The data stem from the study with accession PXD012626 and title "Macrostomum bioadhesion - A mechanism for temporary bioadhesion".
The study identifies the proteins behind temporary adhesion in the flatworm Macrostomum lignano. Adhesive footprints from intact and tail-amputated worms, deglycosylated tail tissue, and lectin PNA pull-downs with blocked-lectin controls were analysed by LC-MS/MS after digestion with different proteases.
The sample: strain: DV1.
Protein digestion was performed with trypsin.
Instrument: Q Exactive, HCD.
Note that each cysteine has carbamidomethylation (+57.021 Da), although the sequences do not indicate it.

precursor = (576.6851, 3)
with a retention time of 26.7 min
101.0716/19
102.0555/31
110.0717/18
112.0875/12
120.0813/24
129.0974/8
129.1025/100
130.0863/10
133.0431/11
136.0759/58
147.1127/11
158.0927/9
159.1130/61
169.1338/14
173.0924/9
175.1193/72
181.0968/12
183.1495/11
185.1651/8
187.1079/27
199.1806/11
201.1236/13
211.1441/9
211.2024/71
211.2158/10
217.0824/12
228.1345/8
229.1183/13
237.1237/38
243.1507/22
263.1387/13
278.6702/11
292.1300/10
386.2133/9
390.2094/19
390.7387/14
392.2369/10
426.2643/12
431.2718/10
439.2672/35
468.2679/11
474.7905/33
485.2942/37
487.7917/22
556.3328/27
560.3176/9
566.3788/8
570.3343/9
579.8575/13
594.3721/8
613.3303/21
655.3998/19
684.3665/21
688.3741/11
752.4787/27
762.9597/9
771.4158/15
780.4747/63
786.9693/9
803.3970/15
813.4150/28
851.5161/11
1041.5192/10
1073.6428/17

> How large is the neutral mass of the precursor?
1727.033 Da, from (m/z − 1.00728) × 3.

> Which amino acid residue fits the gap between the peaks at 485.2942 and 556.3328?
Peak-to-peak difference 71.0386; matches alanine (A), residue mass 71.0371.

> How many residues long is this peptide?
It contains 16 residues.

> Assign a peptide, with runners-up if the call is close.
SVVQRPLPPVVAPGRR 99%

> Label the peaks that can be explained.
immonium Q at 101.0716, immonium R-NH3 at 112.0875, y1-NH3+ at 158.0927, a2+ at 159.1130, y1+ at 175.1193, internal PL-CO at 183.1495, b2+ at 187.1079, internal PL at 211.1441, internal VQ at 228.1345, y4++ at 243.1507, y5++ at 278.6702, b7++ at 390.7387, y8++ at 426.2643, b8++ at 439.2672, y4-NH3+ at 468.2679, y9++ at 474.7905, y4+ at 485.2942, b9++ at 487.7917, y5+ at 556.3328, b5+ at 570.3343, y11++ at 579.8575, y6+ at 655.3998, a7+ at 752.4787, y14-NH3++ at 762.9597, b7+ at 780.4747, y8+ at 851.5161, b10+ at 1073.6428

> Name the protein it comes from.
60S ribosomal protein L13 (BOX15_Mlig018539g2, A0A267GDA5), residues 149 to 164; number of other genes with the same peptide: 3.

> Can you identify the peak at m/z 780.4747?
m/z 780.4747 is identified as b7+, representing the first 7 residues (SVVQRPL), charge 1+.

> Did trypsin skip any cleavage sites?
The missed-cleavage count is 1, with no cut after R15.